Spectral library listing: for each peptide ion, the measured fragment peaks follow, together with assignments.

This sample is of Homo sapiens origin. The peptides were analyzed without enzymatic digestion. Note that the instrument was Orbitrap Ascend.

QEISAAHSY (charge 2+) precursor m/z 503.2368
1. mz[1004.522]=49
2. mz[987.452]=41
3. mz[969.456]=17
4. mz[893.490]=4
5. mz[822.450]=5
6. mz[806.378]=11 (b8-H2O+)
7. mz[790.435]=5
8. mz[788.375]=4
9. mz[774.401]=44
10. mz[770.347]=15
11. mz[748.363]=11 (y7+)
12. mz[730.352]=5 (y7-H2O+)
13. mz[726.424]=6
14. mz[719.347]=10 (b7-H2O+)
15. mz[685.361]=7
16. mz[660.359]=10
17. mz[656.428]=6
18. mz[635.277]=29 (y6+)
19. mz[617.266]=5 (y6-H2O+)
20. mz[586.283]=9
21. mz[582.288]=12 (b6-H2O+)
22. mz[561.291]=5
23. mz[548.247]=7 (y5+)
24. mz[545.332]=13
25. mz[493.713]=4
26. mz[488.321]=5
27. mz[484.711]=4
28. mz[477.209]=5 (y4+)
29. mz[446.262]=15
30. mz[415.036]=36
31. mz[406.172]=7 (y3+)
32. mz[398.219]=7
33. mz[394.684]=5
34. mz[367.172]=5
35. mz[359.029]=6
36. mz[344.977]=12
37. mz[341.018]=11
38. mz[329.145]=6
39. mz[326.967]=6
40. mz[299.062]=28
41. mz[281.051]=100
42. mz[263.142]=5
43. mz[240.098]=7 (b2-H2O+)
44. mz[231.098]=21
45. mz[230.114]=5 (a2+)
46. mz[221.084]=9
47. mz[217.082]=18
48. mz[213.087]=5
49. mz[212.103]=5
50. mz[203.103]=45
51. mz[189.087]=16
52. mz[185.092]=5
53. mz[182.081]=6 (y1+)
54. mz[173.129]=5
55. mz[165.055]=5
56. mz[159.076]=4
57. mz[149.045]=27
58. mz[140.071]=13
59. mz[136.076]=10 (immonium Y)
60. mz[132.102]=5
61. mz[131.082]=5
62. mz[129.102]=18
63. mz[120.081]=5
64. mz[110.071]=20 (immonium H)
Estimated confidence: very high

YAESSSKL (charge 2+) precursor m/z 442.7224
1. mz[721.374]=46 (y7+)
2. mz[667.271]=28
3. mz[650.334]=71 (y6+)
4. mz[632.326]=26 (y6-H2O+)
5. mz[585.320]=9
6. mz[552.316]=8
7. mz[521.293]=23 (y5+)
8. mz[463.133]=7
9. mz[439.155]=9
10. mz[427.887]=17
11. mz[427.552]=19
12. mz[425.146]=9
13. mz[424.257]=14
14. mz[423.147]=7
15. mz[421.554]=8
16. mz[407.173]=9
17. mz[406.221]=13
18. mz[400.550]=7
19. mz[382.136]=12
20. mz[347.230]=12 (y3+)
21. mz[327.201]=9
22. mz[321.569]=6
23. mz[310.171]=14
24. mz[281.052]=7
25. mz[260.197]=10 (y2+)
26. mz[245.077]=8
27. mz[241.084]=6
28. mz[235.108]=24 (b2+)
29. mz[234.032]=7
30. mz[221.085]=42
31. mz[217.118]=17
32. mz[216.134]=18 (int SK)
33. mz[207.113]=82 (a2+)
34. mz[199.109]=7
35. mz[188.689]=6
36. mz[187.108]=6
37. mz[181.061]=6
38. mz[176.123]=6
39. mz[136.076]=100 (immonium Y)
40. mz[129.108]=7
41. mz[129.102]=64
42. mz[129.013]=5
43. mz[126.548]=5
44. mz[120.081]=6
45. mz[119.049]=7
46. mz[112.051]=5
47. mz[110.071]=17
Estimated confidence: very high

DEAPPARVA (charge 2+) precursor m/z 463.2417
1. mz[683.029]=1
2. mz[681.405]=14 (y7+)
3. mz[610.368]=100 (y6+)
4. mz[593.340]=2 (y6-NH3+)
5. mz[513.315]=37 (y5+)
6. mz[430.090]=1
7. mz[422.251]=1 (int PPAR)
8. mz[416.262]=1 (y4+)
9. mz[316.114]=3 (b3+)
10. mz[245.077]=20 (b2+)
11. mz[217.082]=18 (a2+)
12. mz[199.072]=2
13. mz[181.061]=4
14. mz[141.102]=2
Estimated confidence: very high